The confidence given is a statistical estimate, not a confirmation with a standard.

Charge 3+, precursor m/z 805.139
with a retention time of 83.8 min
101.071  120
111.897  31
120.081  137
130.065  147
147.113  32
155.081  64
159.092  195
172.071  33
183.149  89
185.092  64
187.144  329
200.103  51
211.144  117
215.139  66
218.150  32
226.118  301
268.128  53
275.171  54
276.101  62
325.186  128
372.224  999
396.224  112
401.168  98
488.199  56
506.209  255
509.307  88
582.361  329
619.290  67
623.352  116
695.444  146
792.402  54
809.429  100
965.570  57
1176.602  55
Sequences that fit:
- TIPQVALNWLIAQGNVIPIPGAK (0.90)
Modifications: none
Formula: C113H185N29O29
Monoisotopic mass: 2412.3893 Da
Bonds covered: 8 of 22
Protein: NADP-dependent oxidoreductase domain-containing protein (Synpcc7942_0026, Q31SB1)
Position in protein: 264-286
Neutral mass: 2412.395 Da
Peak identities: immonium Q = 101.071, y1+ = 147.113, int PG = 155.081, immonium W = 159.092, int GN = 172.071, int IP-CO = 183.149, a2+ = 187.144, int AQ = 200.103, int IP = 211.144, b2+ = 215.139, y2+ = 218.150, int PQ = 226.118, y3+ = 275.171, int PQV = 325.186, y4+ = 372.224, int PQVA = 396.224, int PQVAL = 509.307, y6+ = 582.361, int PQVALN = 623.352, y7+ = 695.444, y10+ = 965.570

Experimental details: Sample: Synechococcus elongatus PCC 7942 = FACHB-805. Conditions of this sample: strain: PCC 7942; material: isolated thylakoid membranes; genotype: wild type; medium: BG11; treatment: growth light (40 µmol photons m-2 s-1); time: 14 days. The proteins had been digested by trypsin. Spectra were acquired on Q Exactive.